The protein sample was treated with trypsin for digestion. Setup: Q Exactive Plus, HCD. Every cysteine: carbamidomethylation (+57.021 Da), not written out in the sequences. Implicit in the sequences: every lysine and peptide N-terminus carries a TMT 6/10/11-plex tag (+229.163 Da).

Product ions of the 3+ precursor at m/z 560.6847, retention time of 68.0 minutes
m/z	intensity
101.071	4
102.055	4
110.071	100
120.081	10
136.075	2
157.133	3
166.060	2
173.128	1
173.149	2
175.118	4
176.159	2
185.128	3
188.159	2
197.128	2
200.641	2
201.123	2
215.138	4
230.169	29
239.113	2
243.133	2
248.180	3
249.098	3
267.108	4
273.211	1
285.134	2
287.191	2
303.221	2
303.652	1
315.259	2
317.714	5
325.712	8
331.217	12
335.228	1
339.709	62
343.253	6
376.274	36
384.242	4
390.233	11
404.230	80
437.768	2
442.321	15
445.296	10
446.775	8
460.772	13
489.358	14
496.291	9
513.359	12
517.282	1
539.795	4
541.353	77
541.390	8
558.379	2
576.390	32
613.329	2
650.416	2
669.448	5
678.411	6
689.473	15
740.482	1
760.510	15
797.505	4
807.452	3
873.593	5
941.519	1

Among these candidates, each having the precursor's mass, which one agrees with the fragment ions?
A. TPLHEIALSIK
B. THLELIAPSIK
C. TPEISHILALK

A - TPLHEIALSIK. Matches (b and y ions) = 14 for A, 4 for B and 3 for C.

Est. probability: 0.99
Peak annotations: Imm-E = 102.06, Imm-H = 110.07, IA-CO internal = 157.13, LS-CO internal = 173.13, IA internal = 185.13, LS internal = 201.12, EI-CO internal = 215.14, cleaved tag = 230.17, HE-CO internal = 239.11, EI internal = 243.13, HE-H2O internal = 249.10, HE internal = 267.11, a1 = 303.22, b1 = 331.22, b4^2 = 339.71, y1 = 376.27, b5^2 = 404.23, b6^2 = 460.77, y2 = 489.36, b7^2 = 496.29, a3 = 513.36, b3 = 541.35, y3-H2O = 558.38, y3 = 576.39, a4 = 650.42, b4 = 678.41, y4 = 689.47, y5 = 760.51, b5 = 807.45, y6 = 873.59